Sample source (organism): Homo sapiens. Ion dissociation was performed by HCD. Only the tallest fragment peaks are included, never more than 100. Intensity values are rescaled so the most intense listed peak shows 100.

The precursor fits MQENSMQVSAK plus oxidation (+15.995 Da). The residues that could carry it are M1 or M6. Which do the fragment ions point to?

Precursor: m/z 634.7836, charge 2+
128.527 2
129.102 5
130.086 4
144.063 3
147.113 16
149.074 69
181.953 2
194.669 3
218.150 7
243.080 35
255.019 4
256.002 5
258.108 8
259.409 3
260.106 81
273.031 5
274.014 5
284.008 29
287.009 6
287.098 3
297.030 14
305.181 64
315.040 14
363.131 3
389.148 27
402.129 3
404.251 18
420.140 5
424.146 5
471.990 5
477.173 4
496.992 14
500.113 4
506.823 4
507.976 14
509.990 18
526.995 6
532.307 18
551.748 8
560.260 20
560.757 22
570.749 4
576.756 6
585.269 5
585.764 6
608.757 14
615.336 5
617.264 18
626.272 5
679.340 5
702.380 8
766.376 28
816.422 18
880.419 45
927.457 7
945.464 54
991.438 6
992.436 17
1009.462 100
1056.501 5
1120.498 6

It is on M6, making the peptide MQENSM[Oxidation]QVSAK. The ion evidence from b2 at 260.106, y8 at 880.419 and y9 at 1009.462 matches a modified M6 and not a modification on M1.

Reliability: very strong
Fragment annotation: y1-H2O 129.102, y1-NH3 130.086, y1 147.113, y2 218.150, b2-NH3 243.080, int QE 258.108, b2 260.106, y3 305.181, int SM[Oxidation]Q 363.131, b3 389.148, y4 404.251, int NSM[Oxidation]Q 477.173, y5 532.307, y10-H2O++ 560.260, precursor-NH3++ 626.272, y6 679.340, y7-CH4SO 702.380, y7 766.376, y8-CH4SO 816.422, y8 880.419, y9-CH4SO 945.464, y9-NH3 992.436, y9 1009.462, y10-NH3 1120.498